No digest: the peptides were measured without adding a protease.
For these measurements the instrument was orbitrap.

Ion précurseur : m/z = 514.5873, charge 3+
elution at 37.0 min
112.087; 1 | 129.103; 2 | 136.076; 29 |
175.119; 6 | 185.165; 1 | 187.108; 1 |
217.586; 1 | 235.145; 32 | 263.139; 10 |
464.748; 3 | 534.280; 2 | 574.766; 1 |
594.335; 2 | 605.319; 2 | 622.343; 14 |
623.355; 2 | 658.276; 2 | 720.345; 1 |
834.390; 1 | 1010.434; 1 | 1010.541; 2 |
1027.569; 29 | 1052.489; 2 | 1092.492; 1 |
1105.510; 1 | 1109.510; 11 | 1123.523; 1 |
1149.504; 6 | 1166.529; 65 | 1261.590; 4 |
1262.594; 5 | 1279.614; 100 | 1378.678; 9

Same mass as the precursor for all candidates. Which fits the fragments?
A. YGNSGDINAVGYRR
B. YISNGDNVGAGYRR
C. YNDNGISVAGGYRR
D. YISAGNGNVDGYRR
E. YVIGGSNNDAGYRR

E.

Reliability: secure, 99%
Fragment ions:
y1	175.119
y5	622.343
y9	1052.489
y10	1109.510
y11	1166.529
y12	1279.614
y13	1378.678
b2	263.139
y4-NH3	534.280
y5-NH3	605.319
y6-NH3	720.345
y7-NH3	834.390
y10-NH3	1092.492
y11-NH3	1149.504
y11-H2O^2	574.766
y12-NH3	1262.594
a2	235.145
imm. R-NH3	112.087
imm. Y	136.076